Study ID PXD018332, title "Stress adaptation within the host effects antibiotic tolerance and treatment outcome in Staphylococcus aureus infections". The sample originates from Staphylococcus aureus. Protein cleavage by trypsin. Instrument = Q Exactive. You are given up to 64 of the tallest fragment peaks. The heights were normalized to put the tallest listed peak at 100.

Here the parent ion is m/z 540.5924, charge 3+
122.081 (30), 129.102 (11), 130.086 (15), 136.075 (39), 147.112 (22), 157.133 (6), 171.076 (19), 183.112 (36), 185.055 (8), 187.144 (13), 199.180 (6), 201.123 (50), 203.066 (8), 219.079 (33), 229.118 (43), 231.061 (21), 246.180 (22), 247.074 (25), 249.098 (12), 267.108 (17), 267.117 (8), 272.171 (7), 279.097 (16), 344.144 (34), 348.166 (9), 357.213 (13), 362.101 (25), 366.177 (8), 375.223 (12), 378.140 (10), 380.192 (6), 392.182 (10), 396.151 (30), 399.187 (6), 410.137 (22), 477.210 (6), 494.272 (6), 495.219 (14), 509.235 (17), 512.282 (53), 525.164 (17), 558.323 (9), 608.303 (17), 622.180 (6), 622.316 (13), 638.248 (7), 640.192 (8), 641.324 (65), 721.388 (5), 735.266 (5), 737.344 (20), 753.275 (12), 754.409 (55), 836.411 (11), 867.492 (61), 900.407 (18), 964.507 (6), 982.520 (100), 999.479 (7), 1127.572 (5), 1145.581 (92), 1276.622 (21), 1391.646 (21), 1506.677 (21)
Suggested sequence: LDDMYDLIEHEVK [99%]
PTMs: none; Formula: C71H110N16O25S; Precursor mass error: +0.3 ppm; Explained intensity: 81%; Backbone bonds with an ion: 12 of 12; From protein: Septation ring formation regulator EzrA (ezrA, P64002); Organism: Staphylococcus aureus; Order not shown by the fragments: none
Fragment annotation: 147.112: y1 | 246.180: y2 | 375.223: y3 | 512.282: y4 | 641.324: y5 | 754.409: y6 | 867.492: y7 | 982.520: y8 | 1145.581: y9 | 1276.622: y10 | 1391.646: y11 | 1506.677: y12 | 229.118: b2 | 344.144: b3 | 638.248: b5 | 753.275: b6 | 129.102: y1-H2O | 130.086: y1-NH3 | 357.213: y3-H2O | 494.272: y4-H2O | 964.507: y8-H2O | 1127.572: y9-H2O | 735.266: b6-H2O | 201.123: a2 | 203.066: int(DD-CO) | 219.079: int(DM-CO) | 231.061: int(DD) | 247.074: int(DM) | 249.098: int(EH-H2O) | 267.108: int(EH) | 279.097: int(YD) | 348.166: int(HEV-H2O) | 362.101: int(DDM) | 366.177: int(HEV) | 378.140: int(EHE-H2O) | 380.192: int(IEH) | 392.182: int(YDL) | 396.151: int(EHE) | 410.137: int(DMY) | 495.219: int(EHEV) | 509.235: int(IEHE) | 525.164: int(DDMY) | 136.075: immonium Y